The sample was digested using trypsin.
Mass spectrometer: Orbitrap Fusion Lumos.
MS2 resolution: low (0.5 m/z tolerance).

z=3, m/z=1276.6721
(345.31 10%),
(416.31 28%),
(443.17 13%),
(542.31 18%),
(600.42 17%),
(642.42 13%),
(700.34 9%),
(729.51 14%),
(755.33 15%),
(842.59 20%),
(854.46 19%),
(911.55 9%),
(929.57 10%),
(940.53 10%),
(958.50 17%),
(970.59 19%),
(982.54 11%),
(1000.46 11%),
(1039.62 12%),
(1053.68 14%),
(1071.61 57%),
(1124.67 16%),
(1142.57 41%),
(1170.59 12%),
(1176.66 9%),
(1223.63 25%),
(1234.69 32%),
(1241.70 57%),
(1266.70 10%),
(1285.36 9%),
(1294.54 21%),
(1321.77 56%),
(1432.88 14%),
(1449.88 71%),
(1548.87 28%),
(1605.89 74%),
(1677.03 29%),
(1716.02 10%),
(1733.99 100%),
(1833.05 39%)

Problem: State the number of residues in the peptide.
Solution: It has 40 residues.

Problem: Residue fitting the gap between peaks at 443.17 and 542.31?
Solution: The observed gap, 99.14, agrees with the residue mass of valine (V), 99.07.

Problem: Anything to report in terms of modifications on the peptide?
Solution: No, there is none to report.

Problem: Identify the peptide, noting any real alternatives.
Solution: TGAAAAVATDELAVPDATSLGIVGAGVQSYTQLEAIAAVR
Confidence: 99%

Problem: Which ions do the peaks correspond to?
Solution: 345.31 y3 | 416.31 y4 | 600.42 y6 | 729.51 y7 | 842.59 y8 | 970.59 y9 | 1234.69 y11 | 1321.77 y12 | 1449.88 y13 | 1548.87 y14 | 1605.89 y15 | 1677.03 y16 | 1733.99 y17 | 1833.05 y18 | 1294.54 y26 2+ | 443.17 b6 | 542.31 b7 | 958.50 b11 | 1142.57 b13 | 1241.70 b14 | 1053.68 y10-H2O | 1432.88 y13-NH3 | 1716.02 y17-H2O | 1285.36 y26-H2O 2+ | 940.53 b11-H2O | 1124.67 b13-H2O | 1223.63 b14-H2O | 1071.61 b12 or y10